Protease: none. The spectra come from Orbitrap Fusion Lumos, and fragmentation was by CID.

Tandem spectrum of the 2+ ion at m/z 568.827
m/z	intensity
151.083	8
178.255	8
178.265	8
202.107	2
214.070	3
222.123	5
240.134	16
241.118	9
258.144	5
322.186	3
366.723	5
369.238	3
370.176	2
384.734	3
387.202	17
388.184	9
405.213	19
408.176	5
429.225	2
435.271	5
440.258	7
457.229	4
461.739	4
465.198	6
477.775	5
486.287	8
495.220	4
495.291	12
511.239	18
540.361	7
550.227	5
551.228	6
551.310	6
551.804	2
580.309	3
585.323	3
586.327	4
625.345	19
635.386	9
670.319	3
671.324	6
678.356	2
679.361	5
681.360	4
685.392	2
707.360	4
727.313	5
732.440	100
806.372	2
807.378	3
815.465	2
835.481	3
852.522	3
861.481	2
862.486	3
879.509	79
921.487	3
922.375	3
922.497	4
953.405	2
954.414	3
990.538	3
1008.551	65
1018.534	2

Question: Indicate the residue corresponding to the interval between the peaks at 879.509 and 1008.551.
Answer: Here the gap is 129.042, a match for glutamate (E) with its residue mass of 129.043.

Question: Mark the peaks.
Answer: 322.186 (y2); 435.271 (y3); 635.386 (y5); 732.440 (y6); 366.723 (y6^2+); 879.509 (y7); 440.258 (y7^2+); 1008.551 (y8); 258.144 (b2); 405.213 (b3); 815.465 (b7); 486.287 (b8^2+); 862.486 (y7-17); 990.538 (y8-18); 240.134 (b2-18); 241.118 (b2-17); 387.202 (b3-18); 388.184 (b3-17); 477.775 (b8-17^2+)

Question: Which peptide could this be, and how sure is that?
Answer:
1) KEFPSILRF, 0.99

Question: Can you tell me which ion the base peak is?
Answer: Ion y6 is the peak at m/z 732.440: the last 6 residues (PSILRF), charge 1+.

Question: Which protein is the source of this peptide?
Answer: Myeloid differentiation primary response protein MyD88 (MYD88, Q99836), residues 262 to 270.

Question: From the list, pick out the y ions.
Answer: y2, y3, y5, y6, y7 and y8.

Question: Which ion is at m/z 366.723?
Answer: Identity of m/z 366.723: y6^2+ - the last 6 residues (PSILRF), charge 2+.